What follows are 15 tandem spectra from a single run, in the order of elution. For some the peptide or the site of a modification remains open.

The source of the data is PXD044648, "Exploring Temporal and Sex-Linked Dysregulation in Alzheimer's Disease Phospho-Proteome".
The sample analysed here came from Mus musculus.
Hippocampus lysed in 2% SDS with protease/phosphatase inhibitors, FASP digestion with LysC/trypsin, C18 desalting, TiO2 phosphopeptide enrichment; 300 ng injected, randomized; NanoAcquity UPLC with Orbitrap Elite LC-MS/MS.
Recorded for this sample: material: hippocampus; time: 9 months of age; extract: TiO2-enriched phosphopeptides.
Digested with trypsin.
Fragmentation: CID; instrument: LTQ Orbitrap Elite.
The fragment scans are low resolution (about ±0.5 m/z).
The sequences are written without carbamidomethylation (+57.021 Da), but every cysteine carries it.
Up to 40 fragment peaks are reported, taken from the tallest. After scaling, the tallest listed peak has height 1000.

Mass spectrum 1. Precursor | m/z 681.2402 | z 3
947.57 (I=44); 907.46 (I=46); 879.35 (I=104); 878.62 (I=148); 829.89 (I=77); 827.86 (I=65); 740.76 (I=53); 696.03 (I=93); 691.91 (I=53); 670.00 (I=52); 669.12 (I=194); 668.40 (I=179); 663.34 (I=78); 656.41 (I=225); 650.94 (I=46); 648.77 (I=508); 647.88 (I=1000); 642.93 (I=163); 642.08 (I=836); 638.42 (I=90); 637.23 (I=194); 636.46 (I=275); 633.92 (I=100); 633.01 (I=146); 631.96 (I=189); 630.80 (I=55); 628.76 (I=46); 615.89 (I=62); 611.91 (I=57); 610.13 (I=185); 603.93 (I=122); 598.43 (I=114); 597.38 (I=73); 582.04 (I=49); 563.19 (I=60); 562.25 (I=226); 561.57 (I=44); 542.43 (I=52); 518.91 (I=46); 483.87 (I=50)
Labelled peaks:
m/z 562.25: y5
m/z 663.34: y12++
m/z 827.86: y15++ +NKS
m/z 647.88: b11++
m/z 740.76: b13++ +DA
m/z 656.41: b12-H3PO4++
m/z 691.91: b13-H3PO4++
m/z 563.19: y5 13C
Best candidate: EEENKSS(ph)S(ph)EGGDAGNDTR (0.40); EEENKS(ph)SS(ph)EGGDAGNDTR (0.30); EEENKS(ph)S(ph)SEGGDAGNDTR (0.20)

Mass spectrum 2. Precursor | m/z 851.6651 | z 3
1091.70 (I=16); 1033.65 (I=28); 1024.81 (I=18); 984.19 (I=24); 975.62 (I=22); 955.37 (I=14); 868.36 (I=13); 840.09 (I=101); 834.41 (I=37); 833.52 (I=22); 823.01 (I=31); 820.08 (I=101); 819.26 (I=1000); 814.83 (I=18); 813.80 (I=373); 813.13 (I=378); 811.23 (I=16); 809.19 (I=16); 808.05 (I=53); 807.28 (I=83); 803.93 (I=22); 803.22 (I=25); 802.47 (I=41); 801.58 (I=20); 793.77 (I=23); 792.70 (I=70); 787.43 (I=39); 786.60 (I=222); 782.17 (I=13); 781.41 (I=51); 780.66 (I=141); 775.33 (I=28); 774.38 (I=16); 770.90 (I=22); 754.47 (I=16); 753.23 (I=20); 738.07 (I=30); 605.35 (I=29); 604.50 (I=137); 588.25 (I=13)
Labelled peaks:
m/z 604.50: y11++
m/z 1033.65: y18++
m/z 813.80: y21+++ +EED
m/z 823.01: y15-H3PO4++
m/z 819.26: parent-H3PO4+++
Best candidate: NEEDEGHS(ph)NSS(ph)PRHTEAAAAQR (0.30); NEEDEGHSNS(ph)S(ph)PRHTEAAAAQR (0.20); NEEDEGHS(ph)NS(ph)SPRHTEAAAAQR (0.05)

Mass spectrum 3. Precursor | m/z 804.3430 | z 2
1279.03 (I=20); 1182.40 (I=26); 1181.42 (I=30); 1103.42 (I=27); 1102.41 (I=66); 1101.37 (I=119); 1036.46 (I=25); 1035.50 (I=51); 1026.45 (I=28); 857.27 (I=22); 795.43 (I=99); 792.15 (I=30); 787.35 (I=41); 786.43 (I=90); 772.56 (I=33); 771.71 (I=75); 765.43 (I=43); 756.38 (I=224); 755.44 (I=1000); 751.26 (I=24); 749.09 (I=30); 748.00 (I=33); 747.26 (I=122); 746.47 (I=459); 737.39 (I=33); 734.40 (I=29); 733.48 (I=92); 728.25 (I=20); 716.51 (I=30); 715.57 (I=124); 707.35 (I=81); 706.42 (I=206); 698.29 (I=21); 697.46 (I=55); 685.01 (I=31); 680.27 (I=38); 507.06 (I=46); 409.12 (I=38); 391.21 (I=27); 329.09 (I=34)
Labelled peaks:
m/z 329.09: y3 +PGR
m/z 680.27: y6 +PSS(ph)
m/z 751.26: y7 +A
m/z 1101.37: y10 +PPR
m/z 507.06: b4
m/z 857.27: b7 +PPR
m/z 409.12: b4-H3PO4
m/z 1181.42: b11-H3PO4
m/z 755.44: parent-H3PO4++
m/z 795.43: parent-H2O++
m/z 1102.41: y10 13C
m/z 1182.40: b11-H3PO4 13C
Best candidate: THTS(ph)PPRAPSS(ph)PGR (0.60); THTS(ph)PPRAPS(ph)SPGR (0.10); THT(ph)SPPRAPSS(ph)PGR (0.10); T(ph)HTSPPRAPSS(ph)PGR (0.05)

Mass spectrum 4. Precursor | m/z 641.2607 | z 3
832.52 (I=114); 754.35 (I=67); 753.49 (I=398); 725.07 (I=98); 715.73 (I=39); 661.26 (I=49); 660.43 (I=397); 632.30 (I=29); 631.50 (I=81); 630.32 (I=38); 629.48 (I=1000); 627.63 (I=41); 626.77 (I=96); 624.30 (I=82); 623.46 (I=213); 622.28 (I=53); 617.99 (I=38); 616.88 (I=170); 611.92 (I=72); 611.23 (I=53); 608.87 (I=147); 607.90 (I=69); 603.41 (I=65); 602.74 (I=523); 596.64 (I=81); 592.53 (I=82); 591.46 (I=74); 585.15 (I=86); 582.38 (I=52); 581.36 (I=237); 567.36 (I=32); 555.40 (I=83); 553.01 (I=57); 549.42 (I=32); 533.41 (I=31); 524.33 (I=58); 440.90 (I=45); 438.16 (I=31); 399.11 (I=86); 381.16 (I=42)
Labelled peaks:
m/z 553.01: y9++
m/z 581.36: y10++ +G
m/z 616.88: y11++ +A
m/z 660.43: y12++ +S
m/z 725.07: y13++ +E
m/z 753.49: y14++ +G
m/z 832.52: y16++ +GT
m/z 555.40: y16+++
m/z 603.41: b6
m/z 438.16: b10++
m/z 399.11: b4-H2O
m/z 585.15: b6-H2O
m/z 596.64: b13-H2O++
m/z 608.87: parent-H3PO4+++
Best candidate: EEGTGESAGGS(ph)PARS(ph)LTR (0.65); EEGTGESAGGS(ph)PARSLT(ph)R (0.30)

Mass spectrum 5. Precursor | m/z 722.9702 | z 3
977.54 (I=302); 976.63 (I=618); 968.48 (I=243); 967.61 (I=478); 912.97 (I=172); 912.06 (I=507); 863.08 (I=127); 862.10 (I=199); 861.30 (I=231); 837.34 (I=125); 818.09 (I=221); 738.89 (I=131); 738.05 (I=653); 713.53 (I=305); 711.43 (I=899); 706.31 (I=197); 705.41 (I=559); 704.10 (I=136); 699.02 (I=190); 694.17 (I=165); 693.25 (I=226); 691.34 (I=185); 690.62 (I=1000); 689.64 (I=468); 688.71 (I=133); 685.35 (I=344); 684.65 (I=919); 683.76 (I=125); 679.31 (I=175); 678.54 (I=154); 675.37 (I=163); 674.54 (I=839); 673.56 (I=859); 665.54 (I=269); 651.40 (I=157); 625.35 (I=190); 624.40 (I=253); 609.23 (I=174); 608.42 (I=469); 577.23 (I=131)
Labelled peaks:
m/z 689.64: y13++
m/z 738.05: y14++ +P
m/z 818.09: y15++ +C
m/z 861.30: y16++ +S
m/z 608.42: y17+++ +T
m/z 976.63: y18++ +E
m/z 693.25: b6
m/z 912.06: y17++ or b17++
m/z 690.62: parent-H3PO4+++
Best candidate: SQETSCPS(ph)PASSVASHETPK (0.35); SQETSCPSPASSVASHET(ph)PK (0.35); SQETSCPSPASSVAS(ph)HETPK (0.10); SQETSCPSPASS(ph)VASHETPK (0.05)

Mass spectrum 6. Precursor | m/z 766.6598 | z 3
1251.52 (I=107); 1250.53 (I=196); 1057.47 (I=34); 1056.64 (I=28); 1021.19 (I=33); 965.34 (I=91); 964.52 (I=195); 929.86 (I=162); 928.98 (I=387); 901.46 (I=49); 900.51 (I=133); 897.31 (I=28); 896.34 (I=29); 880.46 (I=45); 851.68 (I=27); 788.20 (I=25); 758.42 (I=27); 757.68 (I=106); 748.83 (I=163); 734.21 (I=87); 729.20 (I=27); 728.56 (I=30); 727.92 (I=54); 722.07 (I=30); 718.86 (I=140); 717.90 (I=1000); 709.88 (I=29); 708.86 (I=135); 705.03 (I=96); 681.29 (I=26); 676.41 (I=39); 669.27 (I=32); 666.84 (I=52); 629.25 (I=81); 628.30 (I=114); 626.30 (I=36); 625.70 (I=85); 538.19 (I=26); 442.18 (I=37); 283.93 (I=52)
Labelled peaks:
m/z 900.51: y15++
m/z 928.98: y16++ +G
m/z 964.52: y17++ +A
m/z 1021.19: y18++ +L
m/z 681.29: y18+++
m/z 1056.64: y19++ +A
m/z 705.03: y19+++
m/z 442.18: b5
m/z 717.90: b14-H2O++
m/z 734.21: parent-H3PO4+++
Best candidate: VSALAGPS(ph)SDDENEEESKPEK (0.45); VSALAGPSS(ph)DDENEEESKPEK (0.25); VSALAGPSSDDENEEES(ph)KPEK (0.20)

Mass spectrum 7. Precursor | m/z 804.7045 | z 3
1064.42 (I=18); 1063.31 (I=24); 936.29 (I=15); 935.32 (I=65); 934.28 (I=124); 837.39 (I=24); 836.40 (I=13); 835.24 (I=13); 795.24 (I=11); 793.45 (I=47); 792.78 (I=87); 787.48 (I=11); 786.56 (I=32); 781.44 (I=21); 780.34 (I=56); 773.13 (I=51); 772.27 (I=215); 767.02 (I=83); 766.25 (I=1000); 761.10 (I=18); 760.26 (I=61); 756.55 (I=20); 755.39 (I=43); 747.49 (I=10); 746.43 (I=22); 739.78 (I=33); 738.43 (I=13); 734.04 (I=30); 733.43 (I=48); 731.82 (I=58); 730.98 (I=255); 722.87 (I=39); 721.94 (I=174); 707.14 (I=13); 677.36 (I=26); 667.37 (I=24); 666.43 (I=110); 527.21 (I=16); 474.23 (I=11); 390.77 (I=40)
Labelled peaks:
m/z 390.77: y7++
m/z 730.98: y13++
m/z 733.43: b13++
m/z 721.94: y13-H2O++
m/z 755.39: b7-H3PO4
m/z 666.43: y12++ or y6-NH3
m/z 934.28: b8-H2O or b16-H2O++
m/z 772.27: parent-H3PO4+++
m/z 756.55: b7-H3PO4 13C
Best candidate: ESS(ph)REALVEPASES(ph)PRPALAR (0.45); ES(ph)SREALVEPASES(ph)PRPALAR (0.40)

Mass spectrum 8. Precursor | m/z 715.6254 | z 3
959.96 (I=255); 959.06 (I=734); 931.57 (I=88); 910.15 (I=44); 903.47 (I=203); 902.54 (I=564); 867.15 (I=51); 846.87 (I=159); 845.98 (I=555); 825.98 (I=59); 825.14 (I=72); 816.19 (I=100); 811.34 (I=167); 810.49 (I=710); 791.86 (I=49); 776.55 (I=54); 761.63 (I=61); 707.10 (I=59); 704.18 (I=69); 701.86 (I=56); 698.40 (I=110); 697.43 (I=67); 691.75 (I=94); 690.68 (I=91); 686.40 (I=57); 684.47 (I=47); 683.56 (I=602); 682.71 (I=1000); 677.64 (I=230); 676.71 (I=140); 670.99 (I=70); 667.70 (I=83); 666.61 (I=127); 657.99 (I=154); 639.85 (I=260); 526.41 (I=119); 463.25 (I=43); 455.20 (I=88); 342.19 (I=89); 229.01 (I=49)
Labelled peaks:
m/z 697.43: y12++
m/z 810.49: y14++ +PE
m/z 845.98: y15++ +A
m/z 902.54: y16++ +L
m/z 959.06: y17++ +I
m/z 639.85: y17+++
m/z 677.64: y18+++ +I
m/z 229.01: b2 +DI
m/z 342.19: b3 +I
m/z 455.20: b4 +L
m/z 526.41: b5 +A
m/z 910.15: y17-H3PO4++
m/z 676.71: b12++ or b13-H3PO4++
m/z 682.71: parent-H3PO4+++
Best candidate: DIILAPESCEGS(ph)PSSAHS(ph)K (0.20); DIILAPESCEGS(ph)PSS(ph)AHSK (0.15); DIILAPESCEGS(ph)PS(ph)SAHSK (0.15); DIILAPES(ph)CEGS(ph)PSSAHSK (0.10)

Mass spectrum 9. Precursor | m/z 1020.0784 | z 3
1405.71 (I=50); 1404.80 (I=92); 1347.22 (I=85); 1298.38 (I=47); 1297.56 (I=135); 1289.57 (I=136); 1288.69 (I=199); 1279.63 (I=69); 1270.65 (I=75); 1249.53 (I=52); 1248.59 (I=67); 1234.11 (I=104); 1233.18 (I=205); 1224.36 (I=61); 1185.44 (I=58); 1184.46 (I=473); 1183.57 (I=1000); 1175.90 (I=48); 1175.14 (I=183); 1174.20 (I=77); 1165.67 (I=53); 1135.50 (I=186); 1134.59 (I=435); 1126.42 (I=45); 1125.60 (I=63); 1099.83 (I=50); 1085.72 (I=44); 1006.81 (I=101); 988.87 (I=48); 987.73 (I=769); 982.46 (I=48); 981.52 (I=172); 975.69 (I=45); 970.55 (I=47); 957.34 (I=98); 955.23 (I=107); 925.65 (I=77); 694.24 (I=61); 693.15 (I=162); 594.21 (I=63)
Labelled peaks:
m/z 957.34: y8
m/z 1183.57: y22++
m/z 1233.18: y23++ +V
m/z 1297.56: y24++ +E
m/z 1347.22: y25++ +V
m/z 1404.80: y26++ +D
m/z 594.21: b5
m/z 693.15: b6 +V
m/z 1006.81: y19-H2O++
m/z 1248.59: y24-H3PO4++
m/z 1134.59: y22-H3PO4++ or y21++
m/z 1288.69: b25-H3PO4++ or y24-H2O++
m/z 987.73: parent-H3PO4+++
Best candidate: YSDVEVPAS(ph)VTGHSFASDGDSGTCS(ph)PLR (0.20); YSDVEVPASVTGHSFAS(ph)DGDSGTCS(ph)PLR (0.15); YSDVEVPASVTGHSFASDGDS(ph)GTCS(ph)PLR (0.15); YSDVEVPASVTGHS(ph)FASDGDSGTCS(ph)PLR (0.15)

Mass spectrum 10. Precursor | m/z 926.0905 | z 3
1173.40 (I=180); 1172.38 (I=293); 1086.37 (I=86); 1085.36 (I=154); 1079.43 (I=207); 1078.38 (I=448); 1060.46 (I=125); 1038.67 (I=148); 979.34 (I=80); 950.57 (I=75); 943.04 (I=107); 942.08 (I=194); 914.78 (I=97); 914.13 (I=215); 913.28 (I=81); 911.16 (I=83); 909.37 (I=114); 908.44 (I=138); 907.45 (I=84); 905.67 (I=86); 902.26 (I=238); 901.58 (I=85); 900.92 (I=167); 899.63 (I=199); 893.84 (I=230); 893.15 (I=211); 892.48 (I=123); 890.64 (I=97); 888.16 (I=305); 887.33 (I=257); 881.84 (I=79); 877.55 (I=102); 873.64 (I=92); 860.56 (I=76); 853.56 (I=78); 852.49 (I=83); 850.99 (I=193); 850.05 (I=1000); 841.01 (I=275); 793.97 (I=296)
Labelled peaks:
m/z 887.33: y7
m/z 1085.36: y9 +PT
m/z 1172.38: y10 +S
m/z 850.05: y16++
m/z 899.63: y17++ +V
m/z 1038.67: y19++ +DY
m/z 979.34: b9
m/z 1078.38: b10 +V
m/z 1060.46: b10-H2O
m/z 1079.43: b10 13C
m/z 1086.37: y9 13C
m/z 1173.40: y10 13C
Best candidate: TEATQGLDYVPSAGTISPTSS(ph)LEEDK (0.30); TEATQGLDYVPSAGTISPTS(ph)SLEEDK (0.30); TEATQGLDYVPSAGTIS(ph)PTSSLEEDK (0.25); TEATQGLDYVPSAGTISPT(ph)SSLEEDK (0.05)

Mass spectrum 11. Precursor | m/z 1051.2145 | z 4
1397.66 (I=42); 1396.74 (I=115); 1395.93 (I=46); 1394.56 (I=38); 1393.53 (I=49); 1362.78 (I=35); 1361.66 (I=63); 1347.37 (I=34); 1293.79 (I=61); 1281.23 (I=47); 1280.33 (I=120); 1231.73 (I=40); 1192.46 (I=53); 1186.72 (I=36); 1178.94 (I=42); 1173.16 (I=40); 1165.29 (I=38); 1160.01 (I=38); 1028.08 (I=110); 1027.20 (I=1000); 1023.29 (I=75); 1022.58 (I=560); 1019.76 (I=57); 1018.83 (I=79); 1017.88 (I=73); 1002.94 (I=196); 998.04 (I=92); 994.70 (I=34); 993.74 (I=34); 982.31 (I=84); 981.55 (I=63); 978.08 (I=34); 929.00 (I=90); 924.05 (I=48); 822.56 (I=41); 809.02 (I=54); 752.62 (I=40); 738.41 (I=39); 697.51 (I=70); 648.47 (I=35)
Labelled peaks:
m/z 738.41: y6
m/z 1393.53: y12
m/z 1293.79: y23++
m/z 924.05: b17++
m/z 1173.16: b22++
m/z 1280.33: b24++ +VD
m/z 1361.66: b25++ +Y
m/z 648.47: y12-H3PO4++
m/z 1027.20: parent-H3PO4++++
m/z 1394.56: y12 13C
Best candidate: (pyro)-QS(ph)PDHPTLGASVLHITENGPTEVDYSPSDIQDSSLS(ph)HK (0.15); (pyro)-QS(ph)PDHPTLGASVLHITENGPTEVDYSPSDIQDSS(ph)LSHK (0.15); (pyro)-QS(ph)PDHPTLGASVLHITENGPTEVDYSPSDIQDS(ph)SLSHK (0.15); (pyro)-QS(ph)PDHPTLGASVLHITENGPTEVDYS(ph)PSDIQDSSLSHK (0.05)

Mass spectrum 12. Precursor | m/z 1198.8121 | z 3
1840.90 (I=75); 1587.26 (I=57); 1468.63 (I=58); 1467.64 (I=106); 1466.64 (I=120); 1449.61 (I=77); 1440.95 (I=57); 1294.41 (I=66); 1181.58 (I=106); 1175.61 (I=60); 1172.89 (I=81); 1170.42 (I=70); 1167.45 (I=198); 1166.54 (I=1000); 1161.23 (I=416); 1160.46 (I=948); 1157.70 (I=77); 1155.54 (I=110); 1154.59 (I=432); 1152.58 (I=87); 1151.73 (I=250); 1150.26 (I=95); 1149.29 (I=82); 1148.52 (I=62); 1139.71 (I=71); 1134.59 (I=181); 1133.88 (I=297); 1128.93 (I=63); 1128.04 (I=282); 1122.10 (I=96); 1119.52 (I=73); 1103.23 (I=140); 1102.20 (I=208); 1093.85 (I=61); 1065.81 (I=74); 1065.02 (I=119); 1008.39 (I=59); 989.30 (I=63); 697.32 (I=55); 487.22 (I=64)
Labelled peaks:
m/z 697.32: y5
m/z 1157.70: y9
m/z 1466.64: y12 +PLV
m/z 989.30: y16++
m/z 1102.20: y18++ +PE
m/z 1008.39: b17++
m/z 1150.26: b29+++
m/z 487.22: b4-H2O
m/z 1294.41: b12-H3PO4
m/z 1166.54: parent-H3PO4+++
m/z 1467.64: y12 13C
Best candidate: HS(ph)AESSTSEDNS(ph)PEHPYLPLVTDEDSWYNK (0.10); HSAES(ph)STSEDNS(ph)PEHPYLPLVTDEDSWYNK (0.10); HSAESS(ph)TSEDNS(ph)PEHPYLPLVTDEDSWYNK (0.10); HSAESSTS(ph)EDNS(ph)PEHPYLPLVTDEDSWYNK (0.05)

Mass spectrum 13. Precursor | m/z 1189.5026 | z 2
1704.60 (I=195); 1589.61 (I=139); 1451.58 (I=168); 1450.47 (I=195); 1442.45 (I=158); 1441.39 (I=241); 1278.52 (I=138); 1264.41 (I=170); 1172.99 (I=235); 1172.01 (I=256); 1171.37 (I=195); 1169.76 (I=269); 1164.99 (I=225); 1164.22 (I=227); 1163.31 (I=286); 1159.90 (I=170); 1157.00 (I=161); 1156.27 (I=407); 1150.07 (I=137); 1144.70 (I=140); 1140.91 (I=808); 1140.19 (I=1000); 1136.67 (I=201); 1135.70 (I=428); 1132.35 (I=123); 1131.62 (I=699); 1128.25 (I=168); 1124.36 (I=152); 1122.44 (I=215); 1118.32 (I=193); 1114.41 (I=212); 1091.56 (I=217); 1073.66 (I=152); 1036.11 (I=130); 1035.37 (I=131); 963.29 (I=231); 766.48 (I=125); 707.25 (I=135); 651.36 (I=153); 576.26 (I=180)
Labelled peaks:
m/z 1114.41: y10
m/z 1589.61: y15
m/z 963.29: b9
m/z 1163.31: b11 +EA
m/z 1264.41: b12 +T
m/z 1140.19: parent-H3PO4++
m/z 1164.22: b11 13C
Best candidate: EETEGNESSEATS(ph)PVNAIYSLA (0.55)

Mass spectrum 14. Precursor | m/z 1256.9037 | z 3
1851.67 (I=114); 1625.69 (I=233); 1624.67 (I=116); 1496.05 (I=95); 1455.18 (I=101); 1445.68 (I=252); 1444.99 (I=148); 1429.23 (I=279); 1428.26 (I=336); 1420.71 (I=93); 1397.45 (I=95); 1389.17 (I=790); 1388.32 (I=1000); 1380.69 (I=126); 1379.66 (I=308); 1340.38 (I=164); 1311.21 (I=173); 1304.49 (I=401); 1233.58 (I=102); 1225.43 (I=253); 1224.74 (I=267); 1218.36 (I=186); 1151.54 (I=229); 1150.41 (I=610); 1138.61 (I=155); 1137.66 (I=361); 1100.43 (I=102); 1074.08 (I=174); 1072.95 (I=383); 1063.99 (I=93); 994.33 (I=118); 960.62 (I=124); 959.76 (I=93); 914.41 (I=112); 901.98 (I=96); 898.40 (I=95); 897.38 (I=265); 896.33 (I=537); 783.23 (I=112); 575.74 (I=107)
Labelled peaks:
m/z 1150.41: y10
m/z 575.74: y10++
m/z 959.76: y19++
m/z 1072.95: y21++ +PE
m/z 1137.66: y22++ +E
m/z 1388.32: y27++
m/z 1444.99: y28++ +L
m/z 994.33: b9
m/z 1624.67: b15
m/z 1063.99: y21-H2O++
m/z 896.33: b9-H3PO4
m/z 1225.43: b25-H3PO4++
m/z 1233.58: a12
m/z 783.23: b8-H3PO4 or y16++
m/z 1224.74: parent-H3PO4+++
m/z 897.38: b9-H3PO4 13C
m/z 1151.54: y10 13C
Best candidate: EGS(ph)LGDELLPLGYAEPEPQEGASAGAPSPTLELAS(ph)R (0.25); EGS(ph)LGDELLPLGYAEPEPQEGASAGAPS(ph)PTLELASR (0.25)

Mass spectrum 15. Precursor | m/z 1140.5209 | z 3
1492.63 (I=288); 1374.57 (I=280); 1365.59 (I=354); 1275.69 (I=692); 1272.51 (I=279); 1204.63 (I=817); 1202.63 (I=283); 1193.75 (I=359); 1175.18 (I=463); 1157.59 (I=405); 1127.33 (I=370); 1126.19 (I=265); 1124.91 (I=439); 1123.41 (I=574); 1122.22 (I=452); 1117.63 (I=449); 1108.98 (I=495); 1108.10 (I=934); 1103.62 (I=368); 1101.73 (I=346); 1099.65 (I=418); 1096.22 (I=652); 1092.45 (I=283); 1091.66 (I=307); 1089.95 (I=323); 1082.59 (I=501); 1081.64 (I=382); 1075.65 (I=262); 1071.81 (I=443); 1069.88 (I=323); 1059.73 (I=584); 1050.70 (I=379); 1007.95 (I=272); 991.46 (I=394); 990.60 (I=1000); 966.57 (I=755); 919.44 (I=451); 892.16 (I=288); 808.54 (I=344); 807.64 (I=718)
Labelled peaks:
m/z 919.44: y9
m/z 990.60: y10 +A
m/z 1103.62: y11 +L
m/z 1204.63: y12 +T
m/z 1275.69: y13 +A
m/z 807.64: y16++ +PQL
m/z 1071.81: y20++
m/z 1059.73: b20-H3PO4++
m/z 1492.63: b28-H2O++ or y29-H3PO4++
m/z 1108.10: parent-H3PO4+++
m/z 991.46: y10 13C
Best candidate: HLSNVSSTGS(ph)IDM(ox)VDS(ph)PQLATLADEVSASLAK (0.15); HLSNVS(ph)STGSIDM(ox)VDS(ph)PQLATLADEVSASLAK (0.15); HLSNVSS(ph)TGSIDM(ox)VDS(ph)PQLATLADEVSASLAK (0.15); HLS(ph)NVSSTGSIDM(ox)VDS(ph)PQLATLADEVSASLAK (0.15)